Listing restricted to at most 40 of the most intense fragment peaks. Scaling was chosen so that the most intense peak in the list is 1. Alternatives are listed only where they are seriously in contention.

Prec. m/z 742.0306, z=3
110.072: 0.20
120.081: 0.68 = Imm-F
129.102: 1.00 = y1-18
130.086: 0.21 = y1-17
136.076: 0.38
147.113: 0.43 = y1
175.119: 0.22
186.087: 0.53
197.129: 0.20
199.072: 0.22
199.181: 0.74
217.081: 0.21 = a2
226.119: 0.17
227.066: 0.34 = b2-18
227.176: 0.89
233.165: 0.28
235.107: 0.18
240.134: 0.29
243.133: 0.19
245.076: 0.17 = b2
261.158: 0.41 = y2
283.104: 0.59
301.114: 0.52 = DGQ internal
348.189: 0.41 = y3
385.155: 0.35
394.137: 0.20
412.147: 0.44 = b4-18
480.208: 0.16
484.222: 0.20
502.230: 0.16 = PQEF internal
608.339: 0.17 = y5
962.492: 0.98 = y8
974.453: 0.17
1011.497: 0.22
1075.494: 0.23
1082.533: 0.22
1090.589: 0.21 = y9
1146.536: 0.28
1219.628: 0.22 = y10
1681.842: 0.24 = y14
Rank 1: EDGQIESFVEKPQEFISNK
P(correct): 99%
Other candidates: n/a
Calculated monoisotopic mass: 2223.0695 Da; Matched intensity: 49%; Backbone bonds with an ion: 9 of 18; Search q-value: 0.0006; Residues the ladder does not order: E1-D2, G3-I5, E6-V9, P12-E14, F15-I16

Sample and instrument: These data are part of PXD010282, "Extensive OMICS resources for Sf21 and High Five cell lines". The study covers Spodoptera frugiperda and Trichoplusia ni. The sample: strain: Sf21; material: cells; extract: tryptic peptides, high pH reversed-phase prefractionated; method: MaxQuant Andromeda peak list, HCD FTMS. Protease for the digest: trypsin. The peak lists were processed by MaxQuant, which moves fragments of known charge to their 1+ m/z.